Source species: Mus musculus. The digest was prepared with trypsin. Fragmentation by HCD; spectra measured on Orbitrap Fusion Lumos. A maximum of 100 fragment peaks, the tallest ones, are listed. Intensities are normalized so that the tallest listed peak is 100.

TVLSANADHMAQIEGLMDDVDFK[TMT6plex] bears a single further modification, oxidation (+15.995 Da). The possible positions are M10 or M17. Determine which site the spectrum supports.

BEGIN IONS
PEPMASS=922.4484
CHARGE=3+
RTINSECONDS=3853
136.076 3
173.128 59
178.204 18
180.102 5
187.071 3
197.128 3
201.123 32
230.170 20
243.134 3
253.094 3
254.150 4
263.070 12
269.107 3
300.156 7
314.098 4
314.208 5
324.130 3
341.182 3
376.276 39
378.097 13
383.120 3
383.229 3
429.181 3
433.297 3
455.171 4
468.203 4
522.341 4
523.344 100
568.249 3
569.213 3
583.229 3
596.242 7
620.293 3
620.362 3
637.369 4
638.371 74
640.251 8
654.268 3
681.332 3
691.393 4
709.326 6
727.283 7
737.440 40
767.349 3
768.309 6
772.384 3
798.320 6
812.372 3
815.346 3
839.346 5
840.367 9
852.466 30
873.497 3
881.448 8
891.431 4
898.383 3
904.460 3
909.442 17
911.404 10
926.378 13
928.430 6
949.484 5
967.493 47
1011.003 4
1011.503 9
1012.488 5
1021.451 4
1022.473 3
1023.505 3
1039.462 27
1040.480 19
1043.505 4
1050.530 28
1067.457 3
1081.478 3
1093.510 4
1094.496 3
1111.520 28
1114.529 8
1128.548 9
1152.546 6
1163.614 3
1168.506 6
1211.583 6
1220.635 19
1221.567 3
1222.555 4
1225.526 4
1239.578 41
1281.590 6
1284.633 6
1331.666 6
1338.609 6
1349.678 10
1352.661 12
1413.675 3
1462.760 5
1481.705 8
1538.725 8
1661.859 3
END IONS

The signal assigned to b10+ at 1040.480, b11+ at 1111.520 and b12+ at 1239.578 is compatible with M17 and not with M10. M17 is the site: TVLSANADHMAQIEGLM[Oxidation]DDVDFK[TMT6plex].

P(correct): 0.99
What each peak is:
376.276: y1+
523.344: y2+
638.371: y3+
737.440: y4+
852.466: y5+
967.493: y6+
1114.529: y7+
1284.633: y9+
1413.675: y10+
201.123: b2+
314.208: b3+
772.384: b8+
909.442: b9+
1040.480: b10+
1111.520: b11+
1239.578: b12+
620.293: b12++
1352.661: b13+
1481.705: b14+
1538.725: b15+
620.362: y3-H2O+
949.484: y6-H2O+
1050.530: y7-CH4SO+
1163.614: y8-CH4SO+
1220.635: y9-CH4SO+
1349.678: y10-CH4SO+
1462.760: y11-CH4SO+
1661.859: y13-CH4SO+
383.229: b4-H2O+
891.431: b9-H2O+
1022.473: b10-H2O+
1093.510: b11-H2O+
1094.496: b11-NH3+
1221.567: b12-H2O+
1222.555: b12-NH3+
173.128: a2+
881.448: a9+
1012.488: a10+
1211.583: a12+
187.071: int(AD)
243.134: int(IE)
253.094: int(DH)
263.070: int(M[Oxidation]D)
269.107: int(HM)
300.156: int(IEG)
324.130: int(ADH)
378.097: int(M[Oxidation]DD)
455.171: int(ADHM)
468.203: int(HMAQ)
230.170: intact tag